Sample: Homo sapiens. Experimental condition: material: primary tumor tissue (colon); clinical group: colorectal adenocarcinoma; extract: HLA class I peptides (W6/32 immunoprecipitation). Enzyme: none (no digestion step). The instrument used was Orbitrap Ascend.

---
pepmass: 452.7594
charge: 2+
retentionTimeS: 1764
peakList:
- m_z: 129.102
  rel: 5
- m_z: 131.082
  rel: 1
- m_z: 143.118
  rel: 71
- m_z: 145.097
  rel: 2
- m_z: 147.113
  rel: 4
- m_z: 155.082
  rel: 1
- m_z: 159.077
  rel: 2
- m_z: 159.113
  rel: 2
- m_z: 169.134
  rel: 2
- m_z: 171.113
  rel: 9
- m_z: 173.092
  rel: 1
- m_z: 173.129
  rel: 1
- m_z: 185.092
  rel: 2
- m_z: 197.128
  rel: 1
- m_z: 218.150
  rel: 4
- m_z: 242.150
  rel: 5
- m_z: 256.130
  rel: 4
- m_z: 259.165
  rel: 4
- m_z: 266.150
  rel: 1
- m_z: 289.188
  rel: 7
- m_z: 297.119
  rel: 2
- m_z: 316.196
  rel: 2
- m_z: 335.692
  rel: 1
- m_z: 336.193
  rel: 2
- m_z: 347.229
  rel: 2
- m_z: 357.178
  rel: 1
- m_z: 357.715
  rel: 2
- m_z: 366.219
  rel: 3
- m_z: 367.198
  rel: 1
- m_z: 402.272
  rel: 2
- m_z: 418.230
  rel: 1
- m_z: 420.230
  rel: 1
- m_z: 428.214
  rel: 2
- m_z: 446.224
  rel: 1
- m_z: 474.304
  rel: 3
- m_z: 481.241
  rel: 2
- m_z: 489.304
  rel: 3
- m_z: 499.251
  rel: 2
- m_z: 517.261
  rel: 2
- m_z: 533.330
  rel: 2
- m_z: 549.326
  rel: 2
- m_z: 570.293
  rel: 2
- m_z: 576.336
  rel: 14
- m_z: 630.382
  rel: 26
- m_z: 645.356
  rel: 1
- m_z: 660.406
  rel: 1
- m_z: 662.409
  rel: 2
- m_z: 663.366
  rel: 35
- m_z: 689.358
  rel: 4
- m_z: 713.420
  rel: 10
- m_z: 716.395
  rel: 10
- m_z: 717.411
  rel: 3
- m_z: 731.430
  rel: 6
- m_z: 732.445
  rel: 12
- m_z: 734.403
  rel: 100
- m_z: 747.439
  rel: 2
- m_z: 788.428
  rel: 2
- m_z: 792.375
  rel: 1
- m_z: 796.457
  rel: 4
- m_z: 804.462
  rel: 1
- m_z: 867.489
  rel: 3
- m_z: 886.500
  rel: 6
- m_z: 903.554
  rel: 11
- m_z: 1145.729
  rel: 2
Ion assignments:
147.113 y1
218.150 y2
289.188 y3
402.272 y4
489.304 y5
576.336 y6
663.366 y7
734.403 y8
171.113 b2
242.150 b3
129.102 y1-18
645.356 y7-18
716.395 y8-18
143.118 a2
131.082 AS-28 internal
159.077 AS internal
Interpretation: GIASSSIAAK
Match confidence: 0.99
Molecular formula: C38H69N11O14; Precursor error: +1.9 ppm; Matched intensity: 64%; Measured neutral mass: 903.504 Da